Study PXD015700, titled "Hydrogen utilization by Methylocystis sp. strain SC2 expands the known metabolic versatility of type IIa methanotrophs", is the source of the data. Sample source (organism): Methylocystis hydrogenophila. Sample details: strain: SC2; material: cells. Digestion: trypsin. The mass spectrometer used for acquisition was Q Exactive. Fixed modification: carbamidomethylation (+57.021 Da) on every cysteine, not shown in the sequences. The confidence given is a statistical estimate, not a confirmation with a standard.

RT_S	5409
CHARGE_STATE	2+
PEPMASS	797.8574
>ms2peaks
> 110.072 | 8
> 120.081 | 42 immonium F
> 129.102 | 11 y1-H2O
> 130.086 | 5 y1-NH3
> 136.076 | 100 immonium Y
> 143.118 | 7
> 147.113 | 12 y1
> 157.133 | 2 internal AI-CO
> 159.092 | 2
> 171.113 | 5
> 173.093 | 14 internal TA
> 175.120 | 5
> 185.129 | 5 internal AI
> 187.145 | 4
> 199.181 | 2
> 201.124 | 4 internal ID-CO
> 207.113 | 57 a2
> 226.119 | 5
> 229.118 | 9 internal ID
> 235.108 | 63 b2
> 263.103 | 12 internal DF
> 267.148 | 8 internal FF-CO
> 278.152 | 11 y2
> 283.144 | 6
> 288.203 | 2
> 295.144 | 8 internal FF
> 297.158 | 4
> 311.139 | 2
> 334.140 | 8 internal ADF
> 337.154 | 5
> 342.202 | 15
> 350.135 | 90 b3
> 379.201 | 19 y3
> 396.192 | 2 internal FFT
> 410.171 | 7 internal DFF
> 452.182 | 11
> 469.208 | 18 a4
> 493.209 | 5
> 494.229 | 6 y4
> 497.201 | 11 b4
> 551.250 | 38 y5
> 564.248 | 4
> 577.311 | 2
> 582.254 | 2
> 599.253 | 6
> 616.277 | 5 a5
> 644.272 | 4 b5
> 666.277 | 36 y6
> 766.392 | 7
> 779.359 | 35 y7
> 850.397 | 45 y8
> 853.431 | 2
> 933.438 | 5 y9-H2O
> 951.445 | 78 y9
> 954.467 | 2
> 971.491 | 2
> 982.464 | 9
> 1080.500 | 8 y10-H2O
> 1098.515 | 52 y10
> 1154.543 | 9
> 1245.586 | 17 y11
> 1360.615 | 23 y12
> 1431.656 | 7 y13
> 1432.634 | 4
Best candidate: YADFFTAIDGDTMK - 0.99
Modifications: none
Calculated monoisotopic mass: 1593.7021 Da
Precursor error: -1.2 ppm
Share of listed intensity explained: 86%
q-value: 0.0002
Protein match: Nitrous-oxide reductase (nosZ, A0A9W6GZE9)
Residues: 226-239
Measured neutral mass: 1593.700 Da
Residues the ladder does not order: none